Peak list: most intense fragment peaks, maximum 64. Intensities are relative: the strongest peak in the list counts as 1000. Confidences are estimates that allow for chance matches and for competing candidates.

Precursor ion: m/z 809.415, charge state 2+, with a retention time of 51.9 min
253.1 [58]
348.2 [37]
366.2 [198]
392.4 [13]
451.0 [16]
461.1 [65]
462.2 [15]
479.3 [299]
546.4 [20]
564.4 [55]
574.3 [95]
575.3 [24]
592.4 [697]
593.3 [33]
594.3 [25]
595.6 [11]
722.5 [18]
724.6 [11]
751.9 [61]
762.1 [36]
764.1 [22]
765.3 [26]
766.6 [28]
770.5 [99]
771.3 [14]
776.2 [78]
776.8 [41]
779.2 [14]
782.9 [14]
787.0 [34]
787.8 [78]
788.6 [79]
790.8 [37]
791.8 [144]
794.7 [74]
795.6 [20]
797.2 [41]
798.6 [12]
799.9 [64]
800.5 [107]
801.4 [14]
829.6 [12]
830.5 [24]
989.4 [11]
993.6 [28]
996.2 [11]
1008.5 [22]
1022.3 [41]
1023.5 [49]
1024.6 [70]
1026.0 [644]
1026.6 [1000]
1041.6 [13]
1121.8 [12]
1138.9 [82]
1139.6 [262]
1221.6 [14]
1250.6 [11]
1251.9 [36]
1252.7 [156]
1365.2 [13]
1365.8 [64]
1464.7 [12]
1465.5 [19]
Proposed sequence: DHLLIPVSNSEMEK(+6)
Confidence in the match: 0.99
PTMs: a heavy SILAC label on K14
Molecular formula: C63[13C]6H114N18O24S
Share of listed intensity explained: 62%
From protein: N(G),N(G)-dimethylarginine dimethylaminohydrolase 1 (Ddah1, Q9CWS0)
Position in protein: 254-267
Taxon: Mus musculus
Fragment assignments:
1026.6,y9
592.4,b5
479.3,b4
1139.6,y10
366.2,b3
1252.7,y11
800.5,prec-H2O^2
770.5,b7-H2O
574.3,b5-H2O
788.6,b7
1365.8,y12
751.9,y13^2
253.1,b2
564.4,a5
348.2,b3-H2O
593.3,b5 13C
830.5,y7
575.3,b5-H2O 13C
1008.5,y9-H2O
771.3,b7-H2O 13C

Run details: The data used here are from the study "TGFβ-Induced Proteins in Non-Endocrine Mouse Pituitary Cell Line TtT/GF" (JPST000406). Organism of origin: Mus musculus. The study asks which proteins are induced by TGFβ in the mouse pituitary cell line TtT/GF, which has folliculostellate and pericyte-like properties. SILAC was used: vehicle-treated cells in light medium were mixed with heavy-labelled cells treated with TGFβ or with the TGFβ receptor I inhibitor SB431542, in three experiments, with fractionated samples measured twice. Recorded for this sample: strain: TtT/GF; material: cultured cells; silac mix: vehicle (light) and SB431542 TGFβ receptor I inhibitor (heavy); fraction: fraction 4. Proteolysis: trypsin. Source instrument: LTQ Orbitrap. MS2 resolution: low (0.5 m/z tolerance).